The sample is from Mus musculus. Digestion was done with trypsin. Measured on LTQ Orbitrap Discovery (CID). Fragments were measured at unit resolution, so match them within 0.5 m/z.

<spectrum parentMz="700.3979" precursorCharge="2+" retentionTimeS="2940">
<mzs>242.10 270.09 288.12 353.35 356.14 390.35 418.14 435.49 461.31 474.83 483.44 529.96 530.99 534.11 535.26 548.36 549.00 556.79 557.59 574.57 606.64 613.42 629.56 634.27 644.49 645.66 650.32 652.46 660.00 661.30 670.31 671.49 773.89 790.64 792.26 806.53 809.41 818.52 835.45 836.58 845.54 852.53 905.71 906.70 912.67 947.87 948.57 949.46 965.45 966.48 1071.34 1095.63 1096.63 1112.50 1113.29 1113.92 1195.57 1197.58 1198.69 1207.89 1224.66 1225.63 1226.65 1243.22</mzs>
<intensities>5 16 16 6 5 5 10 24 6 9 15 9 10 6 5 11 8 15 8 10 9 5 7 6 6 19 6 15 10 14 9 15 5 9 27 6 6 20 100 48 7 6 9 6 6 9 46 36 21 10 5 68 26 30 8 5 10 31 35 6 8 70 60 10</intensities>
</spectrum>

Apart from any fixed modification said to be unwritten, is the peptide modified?
No modifications to list.

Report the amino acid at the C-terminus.
R, that is, arginine.

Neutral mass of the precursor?
1398.781 Da, the result of (m/z minus 1.00728) times 2.

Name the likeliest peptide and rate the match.
1. STVFLFNRFIR - 99%

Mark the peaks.
353.35 (y_5^2+), 852.53 (y_6), 606.64 (y_9^2+), 809.41 (b_7), 1225.63 (b_10), 613.42 (b_10^2+), 270.09 (b_3-H2O), 792.26 (b_7-NH3), 288.12 (b_3 or y_2), 483.44 (y_7^2+ or b_8^2+), 556.79 (y_8^2+ or b_9^2+), 965.45 (b_8 or y_7), 1112.50 (b_9 or y_8), 1226.65 (b_10 13C)